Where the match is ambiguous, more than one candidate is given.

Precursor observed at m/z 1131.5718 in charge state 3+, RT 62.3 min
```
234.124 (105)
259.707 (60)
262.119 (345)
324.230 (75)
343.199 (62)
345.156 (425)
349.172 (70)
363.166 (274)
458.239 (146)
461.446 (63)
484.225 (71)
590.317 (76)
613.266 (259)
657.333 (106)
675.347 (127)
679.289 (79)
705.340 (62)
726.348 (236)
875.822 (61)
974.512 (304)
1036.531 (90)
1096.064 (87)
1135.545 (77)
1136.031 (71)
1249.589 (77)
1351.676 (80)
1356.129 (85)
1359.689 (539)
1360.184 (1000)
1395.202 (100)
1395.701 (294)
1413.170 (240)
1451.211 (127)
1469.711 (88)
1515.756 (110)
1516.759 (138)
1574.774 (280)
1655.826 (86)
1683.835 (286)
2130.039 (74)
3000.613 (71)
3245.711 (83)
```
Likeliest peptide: NFTLQAPNLGFYNTKPAPDTLDGVLDQIDSK, probable, 90%
Formula: C152H234N38O50 | Error: -0.0 ppm | Backbone bonds with an ion: 10 of 30 | Species: Synechocystis sp. | Observed mass: 3391.694 Da | Order not fixed by the main ion series: N1-F2, L4-Q5, P7-K15, P16-A17, P18-D22, G23-L25, Q27-I28, D29-K31
Ions assigned: 349.17 y3+, 590.32 y5+, 705.34 y6+, 974.51 y9+, 1515.76 y14+, 1683.84 y16+, 1359.69 y25++, 1395.20 y26++, 262.12 b2+, 363.17 b3+, 675.35 b6+, 345.16 b3-H2O+, 458.24 b4-H2O+, 657.33 b6-H2O+, 234.12 a2+, 343.20 internal TLQ, 1360.18 y25++ 13C, 1395.70 y26++ 13C, 1516.76 y14+ 13C

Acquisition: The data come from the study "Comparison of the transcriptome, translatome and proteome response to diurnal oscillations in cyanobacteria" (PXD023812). The sample was taken from Synechocystis sp. PCC 6803 substr. GT-I. Experimental condition: strain: PCC 6803 substrain GT-I; material: cells; medium: BG-11; setting: turbidostat photobioreactor, artificial day-night light regime, 7% CO2. Proteins were subjected to digestion with trypsin. The mass spectrometer used was Q Exactive HF, with HCD as the fragmentation method.